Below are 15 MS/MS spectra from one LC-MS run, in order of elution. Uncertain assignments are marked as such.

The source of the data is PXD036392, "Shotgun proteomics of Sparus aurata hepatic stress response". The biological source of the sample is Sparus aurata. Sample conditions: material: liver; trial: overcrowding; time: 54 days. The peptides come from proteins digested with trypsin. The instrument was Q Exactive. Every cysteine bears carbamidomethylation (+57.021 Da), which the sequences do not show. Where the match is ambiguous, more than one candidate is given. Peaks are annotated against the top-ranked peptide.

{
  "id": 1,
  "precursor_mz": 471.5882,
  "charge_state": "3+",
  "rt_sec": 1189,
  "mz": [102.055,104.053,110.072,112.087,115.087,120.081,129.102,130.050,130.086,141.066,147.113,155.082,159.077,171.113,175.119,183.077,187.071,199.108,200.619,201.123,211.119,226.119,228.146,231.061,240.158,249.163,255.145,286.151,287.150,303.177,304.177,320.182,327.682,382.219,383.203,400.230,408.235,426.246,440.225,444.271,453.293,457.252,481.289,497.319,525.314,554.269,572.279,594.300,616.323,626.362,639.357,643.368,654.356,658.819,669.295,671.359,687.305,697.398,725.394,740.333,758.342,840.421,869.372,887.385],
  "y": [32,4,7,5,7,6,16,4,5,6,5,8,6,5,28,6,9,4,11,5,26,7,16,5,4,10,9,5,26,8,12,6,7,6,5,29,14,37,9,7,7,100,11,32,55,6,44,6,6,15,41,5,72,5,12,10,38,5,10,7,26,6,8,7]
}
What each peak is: 112.087 is imm. R-NH3, 141.066 is b2-H2O, 159.077 is b2, 175.119 is y1, 255.145 is y2-NH3, 408.235 is y4-H2O, 426.246 is y4, 626.362 is y6
Ranked matches: {"TGASVQAATLSPGPR": 0.90}

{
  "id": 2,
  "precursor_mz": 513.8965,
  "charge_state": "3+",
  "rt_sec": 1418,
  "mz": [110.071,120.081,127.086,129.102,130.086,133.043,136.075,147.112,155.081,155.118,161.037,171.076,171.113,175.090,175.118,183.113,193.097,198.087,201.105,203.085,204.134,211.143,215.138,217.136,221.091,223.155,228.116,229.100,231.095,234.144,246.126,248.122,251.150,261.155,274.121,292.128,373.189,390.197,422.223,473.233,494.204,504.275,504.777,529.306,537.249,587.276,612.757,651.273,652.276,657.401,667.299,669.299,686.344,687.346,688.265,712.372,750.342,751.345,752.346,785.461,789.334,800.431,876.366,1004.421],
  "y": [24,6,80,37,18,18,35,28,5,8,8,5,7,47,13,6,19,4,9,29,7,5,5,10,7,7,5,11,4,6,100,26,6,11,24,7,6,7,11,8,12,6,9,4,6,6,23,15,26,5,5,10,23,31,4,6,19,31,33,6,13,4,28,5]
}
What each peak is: 110.071 is imm. H, 129.102 is y1-H2O, 130.086 is y1-NH3, 136.075 is imm. Y, 147.112 is y1, 175.090 is a2, 203.085 is b2, 234.144 is y2, 373.189 is b4, 422.223 is y4, 494.204 is y9-NH3²⁺, 537.249 is y5, 612.757 is y11²⁺, 652.276 is y6, 669.299 is y12²⁺, 751.345 is b7, 789.334 is y7, 876.366 is y8, 1004.421 is y9
Ranked matches: {"AMIGYQSHDDTSSK": 0.99}

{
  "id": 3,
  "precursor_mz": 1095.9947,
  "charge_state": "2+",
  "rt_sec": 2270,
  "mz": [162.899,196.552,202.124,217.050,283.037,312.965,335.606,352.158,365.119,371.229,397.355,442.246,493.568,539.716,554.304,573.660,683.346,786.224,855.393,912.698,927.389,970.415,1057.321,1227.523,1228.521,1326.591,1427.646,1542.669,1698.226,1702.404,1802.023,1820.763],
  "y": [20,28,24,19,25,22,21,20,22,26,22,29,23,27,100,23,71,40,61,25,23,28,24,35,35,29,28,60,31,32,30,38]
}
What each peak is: 371.229 is b3, 554.304 is y5, 683.346 is y6, 855.393 is y8, 970.415 is y9, 1227.523 is y11, 1228.521 is y11 isotope, 1326.591 is y12, 1427.646 is y13, 1542.669 is y14, 1820.763 is y16
Ranked matches: {"IKEDYDTVEQDGDEPGPQR": 0.99}

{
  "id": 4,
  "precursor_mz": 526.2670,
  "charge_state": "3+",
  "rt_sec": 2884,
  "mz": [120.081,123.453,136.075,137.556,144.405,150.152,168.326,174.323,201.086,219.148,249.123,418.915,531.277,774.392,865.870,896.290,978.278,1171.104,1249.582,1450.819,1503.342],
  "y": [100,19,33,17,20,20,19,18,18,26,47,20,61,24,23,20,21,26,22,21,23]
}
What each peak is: 120.081 is imm. F, 201.086 is b2, 531.277 is y5, 774.392 is y7
Ranked matches: {"EAVFENLDKPGETK": 0.60}

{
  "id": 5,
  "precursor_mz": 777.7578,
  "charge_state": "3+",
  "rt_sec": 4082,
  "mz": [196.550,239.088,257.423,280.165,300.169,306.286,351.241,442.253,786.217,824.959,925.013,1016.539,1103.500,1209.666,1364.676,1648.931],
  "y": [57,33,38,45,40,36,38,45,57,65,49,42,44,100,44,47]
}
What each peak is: 300.169 is b2, 824.959 is y16²⁺, 1016.539 is y20²⁺, 1209.666 is y11
Ranked matches: {"LWGQPTPVTAAPANQQRPASKL": 0.60}

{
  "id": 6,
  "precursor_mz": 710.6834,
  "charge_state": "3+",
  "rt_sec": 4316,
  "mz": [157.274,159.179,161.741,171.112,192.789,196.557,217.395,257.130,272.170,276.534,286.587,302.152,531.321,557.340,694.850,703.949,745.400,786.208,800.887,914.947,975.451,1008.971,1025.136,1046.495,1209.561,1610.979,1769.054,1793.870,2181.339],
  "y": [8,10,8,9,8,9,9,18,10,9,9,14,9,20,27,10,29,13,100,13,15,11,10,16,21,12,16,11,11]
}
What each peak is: 171.112 is b2, 302.152 is b3, 557.340 is y5, 694.850 is y12²⁺, 745.400 is y7, 800.887 is y14²⁺, 914.947 is y16²⁺, 1008.971 is y18²⁺
Ranked matches: {"LGMLDPDERDKDGMPLTAR": 0.90}

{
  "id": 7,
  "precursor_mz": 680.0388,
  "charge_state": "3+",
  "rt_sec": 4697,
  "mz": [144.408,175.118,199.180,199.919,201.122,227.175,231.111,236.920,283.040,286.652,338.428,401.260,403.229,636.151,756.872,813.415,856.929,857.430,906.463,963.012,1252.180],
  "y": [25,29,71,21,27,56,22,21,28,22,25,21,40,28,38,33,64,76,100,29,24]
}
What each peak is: 175.118 is y1, 199.180 is a2, 201.122 is internal SL, 227.175 is b2, 403.229 is y3, 756.872 is y14²⁺, 813.415 is y15²⁺, 856.929 is y16²⁺, 857.430 is y16²⁺ isotope, 906.463 is y17²⁺, 963.012 is y18²⁺
Ranked matches: {"ILVSLVQGAREEGPADVER": 0.90}

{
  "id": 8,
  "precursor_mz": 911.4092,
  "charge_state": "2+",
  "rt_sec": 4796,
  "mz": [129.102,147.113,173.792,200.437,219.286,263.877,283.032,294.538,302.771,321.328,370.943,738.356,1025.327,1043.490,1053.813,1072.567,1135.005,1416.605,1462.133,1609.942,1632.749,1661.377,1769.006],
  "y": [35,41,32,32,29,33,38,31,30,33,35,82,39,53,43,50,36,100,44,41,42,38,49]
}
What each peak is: 129.102 is y1-H2O, 147.113 is y1, 738.356 is b6, 1043.490 is b9, 1416.605 is b12
Ranked matches: {"RFGYVDFASEEDMQK": 0.90}

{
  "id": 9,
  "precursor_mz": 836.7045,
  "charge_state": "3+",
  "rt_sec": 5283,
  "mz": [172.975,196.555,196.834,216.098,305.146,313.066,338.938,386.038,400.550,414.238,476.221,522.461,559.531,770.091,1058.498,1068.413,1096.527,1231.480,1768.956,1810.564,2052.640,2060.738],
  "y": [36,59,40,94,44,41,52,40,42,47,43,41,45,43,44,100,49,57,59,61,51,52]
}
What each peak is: 216.098 is b2, 414.238 is b4, 1068.413 is y10, 1231.480 is y11
Ranked matches: {"TNVVYQPTSSSLYGGEDEDGDFK": 0.60}

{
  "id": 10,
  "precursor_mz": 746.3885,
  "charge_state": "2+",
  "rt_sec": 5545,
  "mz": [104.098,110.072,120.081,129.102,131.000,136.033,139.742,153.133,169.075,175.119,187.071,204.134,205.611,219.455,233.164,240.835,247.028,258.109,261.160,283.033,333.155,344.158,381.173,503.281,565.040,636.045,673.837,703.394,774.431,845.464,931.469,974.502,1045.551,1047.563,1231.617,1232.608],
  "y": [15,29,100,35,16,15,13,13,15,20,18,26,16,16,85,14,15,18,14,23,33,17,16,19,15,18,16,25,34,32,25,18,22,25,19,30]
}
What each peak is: 120.081 is imm. F, 129.102 is y1-H2O, 187.071 is internal GE, 204.134 is y2, 233.164 is a2, 258.109 is internal GEA, 261.160 is b2, 503.281 is y5, 703.394 is y7, 774.431 is y8, 845.464 is y9, 974.502 is y10, 1045.551 is y11, 1231.617 is y13
Ranked matches: {"FIGEAEAASIEAVGK": 0.99}

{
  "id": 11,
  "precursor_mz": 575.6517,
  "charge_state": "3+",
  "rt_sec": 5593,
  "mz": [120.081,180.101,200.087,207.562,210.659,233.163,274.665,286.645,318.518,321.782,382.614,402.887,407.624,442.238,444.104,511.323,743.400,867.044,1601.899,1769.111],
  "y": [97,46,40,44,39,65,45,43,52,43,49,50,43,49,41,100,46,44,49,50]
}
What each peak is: 120.081 is imm. F, 233.163 is a2, 286.645 is b5²⁺, 442.238 is b8²⁺, 511.323 is y5
Ranked matches: {"LFSSHLTPALM[Oxidation]PPGLK": 0.60}

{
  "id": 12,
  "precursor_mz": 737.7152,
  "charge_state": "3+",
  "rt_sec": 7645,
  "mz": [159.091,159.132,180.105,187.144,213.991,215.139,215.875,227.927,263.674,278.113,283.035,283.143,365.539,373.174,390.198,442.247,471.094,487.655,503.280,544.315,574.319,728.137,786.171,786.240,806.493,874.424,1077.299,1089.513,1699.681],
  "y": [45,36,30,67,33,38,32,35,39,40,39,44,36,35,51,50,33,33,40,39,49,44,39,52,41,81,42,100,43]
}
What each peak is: 373.174 is y3-NH3, 390.198 is y3, 503.280 is y4, 574.319 is y5, 874.424 is y8, 1089.513 is y10
Ranked matches: {"GVYFTLVTLQSQGDQALNEK": 0.90}

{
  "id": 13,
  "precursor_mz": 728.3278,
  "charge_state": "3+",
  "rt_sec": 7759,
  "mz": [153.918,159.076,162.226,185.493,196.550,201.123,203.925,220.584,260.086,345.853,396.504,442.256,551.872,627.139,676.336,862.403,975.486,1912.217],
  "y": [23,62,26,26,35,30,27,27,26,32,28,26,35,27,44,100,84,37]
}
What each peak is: 159.076 is a2, 260.086 is internal GSD, 676.336 is y6, 862.403 is y8, 975.486 is y9
Ranked matches: {"DAYGSDIEEDIIADTSGHFK": 0.60}

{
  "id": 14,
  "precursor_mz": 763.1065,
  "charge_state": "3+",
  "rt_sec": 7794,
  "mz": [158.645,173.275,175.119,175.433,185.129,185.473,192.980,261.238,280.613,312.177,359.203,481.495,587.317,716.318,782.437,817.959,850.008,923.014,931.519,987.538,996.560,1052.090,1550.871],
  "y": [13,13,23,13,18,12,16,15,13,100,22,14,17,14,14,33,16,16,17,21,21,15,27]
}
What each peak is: 175.119 is y1, 185.129 is b2, 312.177 is y2, 782.437 is y14²⁺, 817.959 is b16²⁺, 923.014 is y17-NH3²⁺, 931.519 is y17²⁺, 1052.090 is y19²⁺
Ranked matches: {"LALQNIASMVRPGGILIIDHR": 0.90}

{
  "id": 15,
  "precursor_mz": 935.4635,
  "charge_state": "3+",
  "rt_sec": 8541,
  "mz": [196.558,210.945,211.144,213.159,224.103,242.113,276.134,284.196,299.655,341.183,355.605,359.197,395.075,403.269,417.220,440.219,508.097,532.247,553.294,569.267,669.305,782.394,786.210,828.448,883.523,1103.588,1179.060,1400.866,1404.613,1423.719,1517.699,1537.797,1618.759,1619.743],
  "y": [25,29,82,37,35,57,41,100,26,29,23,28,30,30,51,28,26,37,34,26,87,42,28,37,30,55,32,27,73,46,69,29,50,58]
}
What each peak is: 284.196 is b3, 417.220 is y3, 532.247 is y4, 669.305 is y5, 782.394 is y6, 1179.060 is y21-NH3²⁺, 1404.613 is y11, 1517.699 is y12, 1618.759 is y13
Ranked matches: {"LGLFQGTAVDALTLDTENYLHDNQR": 0.90}